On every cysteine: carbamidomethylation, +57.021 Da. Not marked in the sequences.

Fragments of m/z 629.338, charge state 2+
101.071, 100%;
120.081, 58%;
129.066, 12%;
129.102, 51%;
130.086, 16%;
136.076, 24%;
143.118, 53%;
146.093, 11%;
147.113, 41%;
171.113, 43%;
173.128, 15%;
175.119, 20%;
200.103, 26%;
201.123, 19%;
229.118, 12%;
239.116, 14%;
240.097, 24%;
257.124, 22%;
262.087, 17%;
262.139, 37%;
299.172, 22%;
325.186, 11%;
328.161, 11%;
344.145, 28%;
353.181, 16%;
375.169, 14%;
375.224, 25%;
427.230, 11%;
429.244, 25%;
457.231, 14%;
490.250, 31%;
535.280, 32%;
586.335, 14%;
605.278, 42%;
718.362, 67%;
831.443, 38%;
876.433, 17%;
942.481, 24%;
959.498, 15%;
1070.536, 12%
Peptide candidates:
#1 VAQQILDDLDK [99%]
Chemical formula: C54H92N14O20
Share of listed intensity explained: 73%
Backbone bonds with an ion: 9 of 10
Measured neutral mass: 1256.661 Da
Residues the ladder does not order: V1-A2
Interpreted peaks: 101.07 Q immonium | 129.10 y1-H2O | 130.09 y1-NH3 | 143.12 a2 | 147.11 y1 | 171.11 b2 | 200.10 int AQ | 201.12 int LD-CO | 229.12 int LD | 257.12 int QQ | 262.14 y2 | 299.17 b3 | 328.16 int AQQ | 344.15 int LDD | 375.22 y3 | 427.23 b4 | 457.23 int ILDD | 490.25 y4 | 535.28 y9-H2O^2 | 605.28 y5 | 718.36 y6 | 831.44 y7 | 942.48 y8-NH3 | 959.50 y8 | 1070.54 y9-NH3

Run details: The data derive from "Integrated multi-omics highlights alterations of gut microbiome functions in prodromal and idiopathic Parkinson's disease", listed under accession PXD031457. Conditions of this sample: organism: human gut metagenome; material: feces. The proteins underwent trypsin digestion. Run on Q Exactive HF.